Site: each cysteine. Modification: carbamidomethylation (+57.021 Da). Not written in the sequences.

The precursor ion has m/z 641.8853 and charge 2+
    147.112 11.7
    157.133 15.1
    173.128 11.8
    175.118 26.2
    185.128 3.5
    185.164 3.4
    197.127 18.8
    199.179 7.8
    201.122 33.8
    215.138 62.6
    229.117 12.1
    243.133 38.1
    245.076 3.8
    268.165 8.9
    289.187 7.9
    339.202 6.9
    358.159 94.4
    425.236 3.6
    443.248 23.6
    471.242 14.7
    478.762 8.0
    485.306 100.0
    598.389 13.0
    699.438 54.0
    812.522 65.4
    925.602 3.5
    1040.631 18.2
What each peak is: y(1) +K (147.112), y(3) +AA (289.187), y(5) +PV (485.306), y(6) +I (598.389), y(7) +T (699.438), y(8) +L (812.522), y(9) +I (925.602), y(10) +D (1040.631), b(2) +LE (243.133), b(3) +D (358.159), b(4) +I (471.242), y(2)-NH3 (201.122), a(2) (215.138), a(4) (443.248), internal PV (197.127), internal DI (229.117), internal ED (245.076), internal PVA (268.165), internal PVAA (339.202)
Ranked matches:
1) LEDILTIPVAAK	99%
Molecular formula: C59H103N13O18
Monoisotopic mass: 1281.7544 Da
Mass error: +1.3 ppm
Backbone bonds with an ion: 8 of 11
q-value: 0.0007
Neutral mass: 1281.756 Da
Order not fixed by the main ion series: L1-E2, P8-V9

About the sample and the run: Protease used: trypsin. For these measurements the instrument was Q Exactive.